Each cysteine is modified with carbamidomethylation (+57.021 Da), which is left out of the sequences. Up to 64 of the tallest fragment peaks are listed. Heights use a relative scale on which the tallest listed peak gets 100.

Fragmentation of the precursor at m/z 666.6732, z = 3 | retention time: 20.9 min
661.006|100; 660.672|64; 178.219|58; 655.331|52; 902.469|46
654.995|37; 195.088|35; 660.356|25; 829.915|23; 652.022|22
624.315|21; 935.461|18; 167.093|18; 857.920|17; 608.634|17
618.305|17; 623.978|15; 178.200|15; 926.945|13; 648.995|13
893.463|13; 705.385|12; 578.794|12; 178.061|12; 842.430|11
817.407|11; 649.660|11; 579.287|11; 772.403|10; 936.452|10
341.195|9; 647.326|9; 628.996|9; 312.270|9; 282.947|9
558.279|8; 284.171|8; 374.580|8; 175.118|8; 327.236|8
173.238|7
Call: GHGLGRGHQQQHGLGHGHK, probability 0.90
PTMs: none
Elemental formula: C83H128N36O23
Monoisotopic mass: 1996.9953 Da
Precursor mass error: +1.2 ppm
Intensity explained: 46%
Bond coverage: 7 of 18
Taxon: Macaca mulatta
Precursor neutral mass: 1996.998 Da
Order not fixed by the main ion series: G1-H2, G3-L4, G5-H8, G13-H16, H18-K19
Ion assignments:
167.093	a2
195.088	b2
284.171	y2
341.195	y3
578.794	b11^2
618.305	b7-NH3
647.326	b12^2
660.672	precursor-H2O^3
661.006	precursor-NH3^3
705.385	y7
772.403	b8
817.407	y15^2
842.430	y8
857.920	b17^2
902.469	y17^2

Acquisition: Species: Macaca mulatta. Sample conditions: material: depleted plasma; health: cortical injury of primary motor cortex; time: 14 days after injury (before second infusion). Cleaved with trypsin. Mass spectrometer Orbitrap Fusion Lumos, fragmentation HCD.